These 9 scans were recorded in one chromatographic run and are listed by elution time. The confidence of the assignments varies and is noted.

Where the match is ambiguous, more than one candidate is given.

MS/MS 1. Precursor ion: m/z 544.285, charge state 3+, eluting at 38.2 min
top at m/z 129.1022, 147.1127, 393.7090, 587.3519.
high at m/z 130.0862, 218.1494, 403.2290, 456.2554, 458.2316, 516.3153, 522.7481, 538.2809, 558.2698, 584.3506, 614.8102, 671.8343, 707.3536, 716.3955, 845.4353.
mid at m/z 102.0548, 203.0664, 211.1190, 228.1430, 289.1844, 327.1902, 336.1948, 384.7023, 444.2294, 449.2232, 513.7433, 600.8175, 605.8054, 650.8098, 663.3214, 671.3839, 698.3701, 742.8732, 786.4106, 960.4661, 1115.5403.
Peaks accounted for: 147.1127 -> y1+ | 218.1494 -> y2+ | 289.1844 -> y3+ | 403.2290 -> y4+ | 516.3153 -> y5+ | 587.3519 -> y6+ | 716.3955 -> y7+ | 845.4353 -> y8+ | 960.4661 -> y9+ | 228.1430 -> b2+ | 456.2554 -> b4+ | 584.3506 -> b5+ | 671.3839 -> b6+ | 336.1948 -> b6++ | 786.4106 -> b7+ | 393.7090 -> b7++ | 458.2316 -> b8++ | 522.7481 -> b9++ | 1115.5403 -> b10+ | 558.2698 -> b10++ | 614.8102 -> b11++ | 671.8343 -> b12++ | 707.3536 -> b13++ | 742.8732 -> b14++ | 129.1022 -> y1-H2O+ | 130.0862 -> y1-NH3+ | 211.1190 -> b2-NH3+ | 327.1902 -> b6-H2O++ | 384.7023 -> b7-H2O++ | 449.2232 -> b8-H2O++ | 513.7433 -> b9-H2O++ | 605.8054 -> b11-H2O++ | 663.3214 -> b12-NH3++ | 538.2809 -> precursor-H2O+++ | 203.0664 -> int SD | 102.0548 -> E immonium
Interpretation: ARLDKSDEEAINAAK
Estimated probability: 0.99
Lower-ranked matches: none found
Mods: none | Molecular formula: C67H115N21O26 | Matched intensity: 95% | Bonds covered: 12 of 14 | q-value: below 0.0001 | Precursor neutral mass: 1629.833 Da | Residues the ladder does not order: A1-R2, L3-D4

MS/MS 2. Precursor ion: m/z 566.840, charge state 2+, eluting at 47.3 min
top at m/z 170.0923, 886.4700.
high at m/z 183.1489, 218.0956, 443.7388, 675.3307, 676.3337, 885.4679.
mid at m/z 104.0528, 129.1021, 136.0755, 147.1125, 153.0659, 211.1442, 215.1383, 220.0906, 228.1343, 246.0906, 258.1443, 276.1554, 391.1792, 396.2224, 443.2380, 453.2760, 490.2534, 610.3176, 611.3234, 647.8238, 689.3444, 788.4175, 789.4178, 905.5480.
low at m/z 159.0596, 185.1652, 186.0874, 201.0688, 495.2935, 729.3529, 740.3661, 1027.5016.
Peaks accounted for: 147.1125 -> y1+ | 905.5480 -> y8+ | 453.2760 -> y8++ | 228.1343 -> b2+ | 129.1021 -> y1-H2O+ | 136.0755 -> Y immonium
Interpretation: LNPGKIIYSK
Estimated probability: 0.60
Lower-ranked matches: something else (0.40)
Precursor neutral mass: 1131.665 Da
Probably mixed in: NMPIGQVDEK (2+, m/z 565.78): 246.0906 -> b2+ | 276.1554 -> y2+ | 391.1792 -> y3+ | 490.2534 -> y4+ | 675.3307 -> y6+ | 788.4175 -> y7+ | 885.4679 -> y8+

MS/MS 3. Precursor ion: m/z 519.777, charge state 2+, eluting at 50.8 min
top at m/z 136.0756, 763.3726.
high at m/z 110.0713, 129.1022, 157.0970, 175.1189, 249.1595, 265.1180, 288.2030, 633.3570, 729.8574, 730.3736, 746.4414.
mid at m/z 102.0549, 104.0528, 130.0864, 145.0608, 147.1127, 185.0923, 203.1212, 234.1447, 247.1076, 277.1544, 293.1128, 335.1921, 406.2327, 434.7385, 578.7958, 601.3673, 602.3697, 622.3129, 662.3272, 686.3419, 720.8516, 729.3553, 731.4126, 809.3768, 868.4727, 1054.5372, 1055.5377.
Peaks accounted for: 147.1127 -> y1+ | 234.1447 -> y2+ | 335.1921 -> y3+ | 406.2327 -> y4+ | 633.3570 -> y6+ | 746.4414 -> y7+ | 293.1128 -> b2+ | 129.1022 -> y1-H2O+ | 130.0864 -> y1-NH3+ | 102.0549 -> a1+ | 265.1180 -> a2+ | 136.0756 -> Y immonium
Interpretation: EYLLNATSK
Estimated probability: 0.99
Lower-ranked matches: none found
Mods: none | Molecular formula: C46H75N11O16 | Matched intensity: 40% | Bonds covered: 6 of 8 | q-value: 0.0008 | Precursor neutral mass: 1037.539 Da | Residues the ladder does not order: E1-Y2, L4-N5

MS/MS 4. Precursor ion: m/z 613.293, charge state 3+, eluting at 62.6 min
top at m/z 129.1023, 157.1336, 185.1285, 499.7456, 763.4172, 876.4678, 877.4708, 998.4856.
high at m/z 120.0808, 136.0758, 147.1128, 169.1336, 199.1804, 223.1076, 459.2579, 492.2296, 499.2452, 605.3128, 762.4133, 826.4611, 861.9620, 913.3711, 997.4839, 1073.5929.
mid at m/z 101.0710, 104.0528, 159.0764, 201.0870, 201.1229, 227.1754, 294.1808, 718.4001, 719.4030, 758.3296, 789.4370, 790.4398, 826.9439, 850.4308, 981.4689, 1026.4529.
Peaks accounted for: 147.1128 -> y1+ | 459.2579 -> y4+ | 850.4308 -> y7+ | 981.4689 -> y8+ | 758.3296 -> b7+ | 129.1023 -> y1-H2O+ | 101.0710 -> Q immonium | 104.0528 -> M immonium | 136.0758 -> Y immonium
Interpretation: KDDPSSQVMDYIPSQK
Estimated probability: 0.90
Lower-ranked matches: none found
Mods: none | Molecular formula: C78H124N20O29S | Matched intensity: 20% | Bonds covered: 5 of 15 | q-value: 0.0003 | Precursor neutral mass: 1836.857 Da | Residues the ladder does not order: K1-Q7, D10-I12, P13-Q15
Probably mixed in: LATYKGQPVSALLSEEK (3+, m/z 612.00): 185.1285 -> b2+ | 492.2296 -> y4+ | 605.3128 -> y5+ | 718.4001 -> y6+ | 762.4133 -> b7+ | 789.4370 -> y7+ | 876.4678 -> y8+

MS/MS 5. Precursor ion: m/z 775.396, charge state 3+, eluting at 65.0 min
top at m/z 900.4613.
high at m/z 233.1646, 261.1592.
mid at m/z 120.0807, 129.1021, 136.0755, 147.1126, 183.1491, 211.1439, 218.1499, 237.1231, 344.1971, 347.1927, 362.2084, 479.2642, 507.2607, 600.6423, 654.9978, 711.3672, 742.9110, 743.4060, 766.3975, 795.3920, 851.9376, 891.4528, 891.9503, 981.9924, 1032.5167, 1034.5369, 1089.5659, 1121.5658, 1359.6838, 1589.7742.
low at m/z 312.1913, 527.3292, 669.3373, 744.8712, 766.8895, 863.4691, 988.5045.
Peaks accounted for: 147.1126 -> y1+ | 218.1499 -> y2+ | 347.1927 -> y3+ | 988.5045 -> y9+ | 1089.5659 -> y10+ | 1359.6838 -> y13+ | 744.8712 -> y14++ | 1589.7742 -> y15+ | 795.3920 -> y15++ | 851.9376 -> y16++ | 900.4613 -> y17++ | 981.9924 -> y18++ | 654.9978 -> y18+++ | 1032.5167 -> y19++ | 261.1592 -> b2+ | 362.2084 -> b3+ | 129.1021 -> y1-H2O+ | 891.4528 -> y17-H2O++ | 891.9503 -> y17-NH3++ | 344.1971 -> b3-H2O+ | 507.2607 -> b4-H2O+ | 233.1646 -> a2+ | 183.1491 -> int PI-CO | 211.1439 -> int PI | 312.1913 -> int PIT | 120.0807 -> F immonium | 136.0755 -> Y immonium
Interpretation: IFTYPITEGNVTNDKNAVEAK
Estimated probability: 0.99
Lower-ranked matches: none found
Mods: none | Molecular formula: C103H162N26O35 | Matched intensity: 82% | Bonds covered: 12 of 20 | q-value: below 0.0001 | Precursor neutral mass: 2323.166 Da | Residues the ladder does not order: I1-F2, G9-V11, N13-V18

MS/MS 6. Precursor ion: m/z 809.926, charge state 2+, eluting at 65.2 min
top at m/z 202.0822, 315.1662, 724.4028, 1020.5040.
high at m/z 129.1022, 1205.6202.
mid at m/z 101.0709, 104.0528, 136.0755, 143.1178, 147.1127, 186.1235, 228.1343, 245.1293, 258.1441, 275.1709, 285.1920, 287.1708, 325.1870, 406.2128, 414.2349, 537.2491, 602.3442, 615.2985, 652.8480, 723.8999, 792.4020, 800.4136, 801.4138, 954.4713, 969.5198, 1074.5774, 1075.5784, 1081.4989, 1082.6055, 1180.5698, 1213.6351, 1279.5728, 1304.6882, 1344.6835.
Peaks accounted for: 147.1127 -> y1+ | 275.1709 -> y2+ | 406.2128 -> y3+ | 537.2491 -> y4+ | 1020.5040 -> y9+ | 1205.6202 -> y11+ | 1304.6882 -> y12+ | 652.8480 -> y12++ | 202.0822 -> b2+ | 315.1662 -> b3+ | 414.2349 -> b4+ | 969.5198 -> b10+ | 1082.6055 -> b11+ | 1213.6351 -> b12+ | 1344.6835 -> b13+ | 129.1022 -> y1-H2O+ | 258.1441 -> y2-NH3+ | 287.1708 -> a3+ | 801.4138 -> precursor-NH3++ | 186.1235 -> int GK | 228.1343 -> int NI | 285.1920 -> int VGK | 615.2985 -> int PMAALM | 101.0709 -> Q immonium | 104.0528 -> M immonium
Interpretation: SNIVGKPMAALMMQK
Estimated probability: 0.99
Lower-ranked matches: none found
Mods: none | Molecular formula: C69H123N19O19S3 | Matched intensity: 73% | Bonds covered: 9 of 14 | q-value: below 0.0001 | Precursor neutral mass: 1617.837 Da | Residues the ladder does not order: S1-N2, G5-K6, P7-A10

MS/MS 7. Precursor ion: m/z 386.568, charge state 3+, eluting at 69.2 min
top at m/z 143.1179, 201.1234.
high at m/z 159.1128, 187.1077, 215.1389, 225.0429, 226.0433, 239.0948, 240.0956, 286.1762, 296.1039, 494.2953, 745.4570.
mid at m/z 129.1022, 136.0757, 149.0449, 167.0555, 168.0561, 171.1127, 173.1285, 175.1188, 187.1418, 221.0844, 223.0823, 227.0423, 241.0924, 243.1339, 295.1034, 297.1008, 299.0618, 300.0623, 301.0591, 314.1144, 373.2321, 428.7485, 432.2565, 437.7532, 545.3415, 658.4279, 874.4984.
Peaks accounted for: 175.1188 -> y1+ | 432.2565 -> y3+ | 545.3415 -> y4+ | 658.4279 -> y5+ | 745.4570 -> y6+ | 373.2321 -> y6++ | 874.4984 -> y7+ | 437.7532 -> y7++ | 494.2953 -> y8++ | 171.1127 -> b2+ | 428.7485 -> y7-H2O++ | 143.1179 -> a2+
Interpretation: GILESIIKER
Estimated probability: 0.99
Lower-ranked matches: none found
Mods: none | Molecular formula: C51H92N14O16 | Matched intensity: 27% | Bonds covered: 7 of 9 | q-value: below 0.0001 | From protein: 1-deoxy-D-xylulose-5-phosphate synthase (dxs, A0A6N2WEF8) | Precursor neutral mass: 1156.682 Da | Residues the ladder does not order: G1-I2, K8-E9

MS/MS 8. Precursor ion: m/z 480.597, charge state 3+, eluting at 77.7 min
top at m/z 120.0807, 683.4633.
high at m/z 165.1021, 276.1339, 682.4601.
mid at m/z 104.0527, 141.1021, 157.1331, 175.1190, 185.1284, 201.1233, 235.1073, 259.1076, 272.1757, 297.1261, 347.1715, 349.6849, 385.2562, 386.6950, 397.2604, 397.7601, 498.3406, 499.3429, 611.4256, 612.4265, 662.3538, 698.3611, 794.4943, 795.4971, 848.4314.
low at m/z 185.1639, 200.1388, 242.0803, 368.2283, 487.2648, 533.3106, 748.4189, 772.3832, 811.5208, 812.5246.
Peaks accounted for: 175.1190 -> y1+ | 772.3832 -> y6+ | 386.6950 -> y6++
Interpretation: LEAAIGIPEEELR
Estimated probability: 0.60
Lower-ranked matches: something else (0.40)
Precursor neutral mass: 1438.769 Da
Probably mixed in: FQAILPLR (2+, m/z 479.30): 276.1339 -> b2+ | 347.1715 -> b3+ | 385.2562 -> y3+ | 498.3406 -> y4+ | 611.4256 -> y5+ | 682.4601 -> y6+

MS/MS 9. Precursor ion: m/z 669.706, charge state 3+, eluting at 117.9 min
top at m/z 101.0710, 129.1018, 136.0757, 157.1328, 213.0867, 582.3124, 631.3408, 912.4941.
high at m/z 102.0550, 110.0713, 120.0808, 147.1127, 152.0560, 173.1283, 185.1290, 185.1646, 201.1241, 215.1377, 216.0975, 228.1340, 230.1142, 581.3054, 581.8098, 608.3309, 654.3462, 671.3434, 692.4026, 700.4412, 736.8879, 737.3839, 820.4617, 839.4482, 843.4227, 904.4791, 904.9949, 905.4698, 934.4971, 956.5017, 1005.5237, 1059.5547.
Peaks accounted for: 147.1127 -> y1+ | 700.4412 -> y7+ | 608.3309 -> y17+++ | 185.1290 -> b2+ | 654.3462 -> b12++ | 129.1018 -> y1-H2O+ | 201.1241 -> y2-NH3+ | 820.4617 -> y8-NH3+ | 737.3839 -> b14-H2O++ | 157.1328 -> a2+ | 102.0550 -> E immonium | 110.0713 -> H immonium
Interpretation: AINEEMKIAAVHAIANLAK
Estimated probability: 0.60
Lower-ranked matches: something else (0.40)
Precursor neutral mass: 2006.096 Da

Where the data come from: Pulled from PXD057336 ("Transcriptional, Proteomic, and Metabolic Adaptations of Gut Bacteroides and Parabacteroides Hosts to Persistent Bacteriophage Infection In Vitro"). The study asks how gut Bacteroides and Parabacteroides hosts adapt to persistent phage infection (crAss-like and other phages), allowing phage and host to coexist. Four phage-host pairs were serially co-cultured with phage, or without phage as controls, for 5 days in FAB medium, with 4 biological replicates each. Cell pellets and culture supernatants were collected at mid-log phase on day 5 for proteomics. Proteins were subjected to digestion with trypsin. Data were collected with HCD fragmentation on Orbitrap Exploris 480.